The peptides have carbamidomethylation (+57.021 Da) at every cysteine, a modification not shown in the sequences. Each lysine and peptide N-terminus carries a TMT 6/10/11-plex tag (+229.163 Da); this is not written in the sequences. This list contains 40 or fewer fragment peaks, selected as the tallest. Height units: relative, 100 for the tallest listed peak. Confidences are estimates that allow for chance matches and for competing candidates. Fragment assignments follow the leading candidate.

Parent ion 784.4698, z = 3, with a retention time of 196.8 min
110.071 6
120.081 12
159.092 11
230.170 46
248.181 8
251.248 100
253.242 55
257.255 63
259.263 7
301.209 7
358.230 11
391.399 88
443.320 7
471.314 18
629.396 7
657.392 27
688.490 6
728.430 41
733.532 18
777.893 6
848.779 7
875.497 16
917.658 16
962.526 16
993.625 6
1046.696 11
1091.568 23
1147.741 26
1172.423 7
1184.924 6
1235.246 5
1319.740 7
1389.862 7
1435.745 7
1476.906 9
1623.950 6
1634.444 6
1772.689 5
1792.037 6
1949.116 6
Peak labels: {"y2": 733.532, "y4": 917.658, "y5": 1046.696, "y6": 1147.741, "y8": 1389.862, "y9": 1476.906, "y10": 1623.950, "b1": 301.209, "b2": 358.230, "b3": 471.314, "b4": 657.392, "b5": 728.430, "b6": 875.497, "b7": 962.526, "b8": 1091.568, "a3": 443.320, "a4": 629.396, "immonium F": 120.081, "immonium W": 159.092, "whole tag": 230.170}
Ranked matches:
1. AGLWAFSEITEAIKK (prob. 99%)
Modifications: only the fixed ones
Elemental formula: C102[13C]12H182N21[15N]3O28
Theoretical neutral mass: 2350.3869 Da
Matched intensity: 45%
Bonds covered: 12 of 14
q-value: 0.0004
Neutral mass: 2350.388 Da

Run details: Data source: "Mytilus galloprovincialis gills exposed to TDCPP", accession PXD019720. The sample was prepared from Mytilus galloprovincialis. Recorded for this sample: run type: fraction series; material: gills; mixed conditions: control, solvent control (acetone) and TDCPP 10 µg/L at 7 and 28 days; extract: high pH reversed-phase peptide fraction; fraction: fraction 8. The proteins were cleaved with trypsin. The data come from LTQ Orbitrap Elite.